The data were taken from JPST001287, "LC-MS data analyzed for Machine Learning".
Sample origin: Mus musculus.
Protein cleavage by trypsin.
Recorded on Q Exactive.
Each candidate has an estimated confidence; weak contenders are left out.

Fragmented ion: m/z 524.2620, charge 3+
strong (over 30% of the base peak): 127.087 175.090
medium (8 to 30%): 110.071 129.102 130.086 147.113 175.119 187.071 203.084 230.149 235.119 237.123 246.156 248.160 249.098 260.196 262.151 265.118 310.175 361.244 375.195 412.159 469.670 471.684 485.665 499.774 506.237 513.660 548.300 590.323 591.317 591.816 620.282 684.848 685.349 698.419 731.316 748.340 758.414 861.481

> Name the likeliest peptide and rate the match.
1) AMADSPHYHTVLTK (prob. 0.99)

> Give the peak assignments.
147.113: y1
248.160: y2
361.244: y3
698.419: y6
861.481: y7
499.774: y8^2
548.300: y9^2
591.816: y10^2
684.848: y12^2
203.084: b2
129.102: y1-H2O
130.086: y1-NH3
230.149: y2-H2O
175.090: a2
110.071: Imm-H
685.349: y12^2 M+1